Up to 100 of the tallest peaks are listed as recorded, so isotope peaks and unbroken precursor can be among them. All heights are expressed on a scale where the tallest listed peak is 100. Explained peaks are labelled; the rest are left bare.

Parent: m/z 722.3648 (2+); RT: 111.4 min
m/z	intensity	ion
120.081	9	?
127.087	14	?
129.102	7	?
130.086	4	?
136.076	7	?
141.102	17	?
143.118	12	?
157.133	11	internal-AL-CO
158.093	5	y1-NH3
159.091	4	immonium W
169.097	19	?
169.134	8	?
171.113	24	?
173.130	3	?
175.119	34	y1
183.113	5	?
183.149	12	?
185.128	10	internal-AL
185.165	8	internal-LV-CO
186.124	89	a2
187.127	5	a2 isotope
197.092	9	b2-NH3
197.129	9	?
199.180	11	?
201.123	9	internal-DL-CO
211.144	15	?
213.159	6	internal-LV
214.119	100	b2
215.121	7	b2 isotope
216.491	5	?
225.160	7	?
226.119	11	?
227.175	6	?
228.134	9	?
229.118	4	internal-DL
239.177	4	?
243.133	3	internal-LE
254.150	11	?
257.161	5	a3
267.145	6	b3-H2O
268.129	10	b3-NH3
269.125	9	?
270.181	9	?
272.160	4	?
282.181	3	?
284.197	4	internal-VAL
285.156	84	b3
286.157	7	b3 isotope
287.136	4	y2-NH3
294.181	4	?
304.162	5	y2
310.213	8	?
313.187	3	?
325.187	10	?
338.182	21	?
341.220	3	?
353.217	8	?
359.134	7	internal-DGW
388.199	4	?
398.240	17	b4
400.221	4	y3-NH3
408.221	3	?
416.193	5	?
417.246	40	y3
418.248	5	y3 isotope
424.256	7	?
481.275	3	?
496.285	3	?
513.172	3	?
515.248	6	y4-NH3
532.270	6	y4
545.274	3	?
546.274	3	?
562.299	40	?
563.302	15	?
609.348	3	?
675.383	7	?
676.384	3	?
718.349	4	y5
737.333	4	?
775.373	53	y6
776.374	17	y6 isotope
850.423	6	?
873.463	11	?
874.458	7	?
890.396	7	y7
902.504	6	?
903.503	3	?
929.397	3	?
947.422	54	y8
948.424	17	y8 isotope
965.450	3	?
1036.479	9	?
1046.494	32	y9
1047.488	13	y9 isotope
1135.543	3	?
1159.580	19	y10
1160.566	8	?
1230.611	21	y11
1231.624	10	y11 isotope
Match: NVALVGDGWDLER 0.99
Modified residues: none
Elemental formula: C63H98N18O21
Theoretical neutral mass: 1442.7154 Da
Matched intensity: 62%
Cleavages seen: 11 of 12
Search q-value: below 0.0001
From protein: Peptidase B (pepB, B4EZU1)
Neutral mass: 1442.715 Da
Another precursor seems to contribute: VAVATVGAVLPGNFK, 2+, precursor 721.92. Ions: b2 171.113, b3 270.181, y2 294.181, b4 341.220, y3 408.221, y5 562.299, y6 675.383, y9 902.504

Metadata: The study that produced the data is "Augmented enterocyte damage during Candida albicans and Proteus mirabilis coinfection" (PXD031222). The study covers Candida albicans and Proteus mirabilis HI4320. Proteolytic enzyme: trypsin. Instrument = Q Exactive HF.